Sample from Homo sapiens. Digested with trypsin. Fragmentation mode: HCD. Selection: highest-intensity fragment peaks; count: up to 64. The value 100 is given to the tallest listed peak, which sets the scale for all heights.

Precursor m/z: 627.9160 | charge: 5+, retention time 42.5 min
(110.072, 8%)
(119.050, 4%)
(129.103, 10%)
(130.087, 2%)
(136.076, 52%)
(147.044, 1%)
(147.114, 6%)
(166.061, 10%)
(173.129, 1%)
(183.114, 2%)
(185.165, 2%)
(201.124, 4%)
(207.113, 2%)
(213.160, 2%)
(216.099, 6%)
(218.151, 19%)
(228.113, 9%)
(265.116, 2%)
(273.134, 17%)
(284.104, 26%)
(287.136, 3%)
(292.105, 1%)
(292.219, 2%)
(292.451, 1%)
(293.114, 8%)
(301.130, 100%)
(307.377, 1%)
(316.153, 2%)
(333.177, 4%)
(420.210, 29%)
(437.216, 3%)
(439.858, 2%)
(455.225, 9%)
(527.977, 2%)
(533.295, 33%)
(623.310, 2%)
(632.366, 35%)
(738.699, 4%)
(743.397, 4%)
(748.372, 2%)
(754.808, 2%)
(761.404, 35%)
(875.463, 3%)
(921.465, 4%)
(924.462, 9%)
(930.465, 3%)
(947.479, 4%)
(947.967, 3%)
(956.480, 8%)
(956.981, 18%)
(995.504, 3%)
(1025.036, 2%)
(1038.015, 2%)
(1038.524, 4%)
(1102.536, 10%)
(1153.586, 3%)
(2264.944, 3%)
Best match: YHPDKNPNEGEKFKQISQAYEVLSDAK
Assignment confidence: high, 90%
Modified residues: none
Elemental formula: C139H211N37O46
Calculated mass: 3134.5309 Da
Mass error: +4.1 ppm
Cleavages seen: 10 of 26
From protein: DnaJ homolog subfamily A member 1 (DNAJA1, P31689)
Measured neutral mass: 3134.544 Da
Matched peaks:
(110.072, 8%) = Imm-H
(119.050, 4%) = ?
(129.103, 10%) = y1-H2O
(130.087, 2%) = y1-NH3
(136.076, 52%) = Imm-Y
(147.044, 1%) = ?
(147.114, 6%) = y1
(166.061, 10%) = ?
(173.129, 1%) = ?
(183.114, 2%) = ?
(185.165, 2%) = int. VL-CO
(201.124, 4%) = y2-NH3
(207.113, 2%) = ?
(213.160, 2%) = int. VL
(216.099, 6%) = int. SQ
(218.151, 19%) = y2
(228.113, 9%) = ?
(265.116, 2%) = ?
(273.134, 17%) = a2
(284.104, 26%) = ?
(287.136, 3%) = int. SQA
(292.105, 1%) = ?
(292.219, 2%) = ?
(292.451, 1%) = ?
(293.114, 8%) = int. YE
(301.130, 100%) = b2
(307.377, 1%) = ?
(316.153, 2%) = y3-NH3
(333.177, 4%) = y3
(420.210, 29%) = y4
(437.216, 3%) = ?
(439.858, 2%) = ?
(455.225, 9%) = int. PDKN
(527.977, 2%) = ?
(533.295, 33%) = y5
(623.310, 2%) = ?
(632.366, 35%) = y6
(738.699, 4%) = ?
(743.397, 4%) = y7-H2O
(748.372, 2%) = ?
(754.808, 2%) = ?
(761.404, 35%) = y7
(875.463, 3%) = ?
(921.465, 4%) = ?
(924.462, 9%) = y8
(930.465, 3%) = ?
(947.479, 4%) = ?
(947.967, 3%) = ?
(956.480, 8%) = ?
(956.981, 18%) = ?
(995.504, 3%) = y9
(1025.036, 2%) = ?
(1038.015, 2%) = ?
(1038.524, 4%) = ?
(1102.536, 10%) = ?
(1153.586, 3%) = ?
(2264.944, 3%) = ?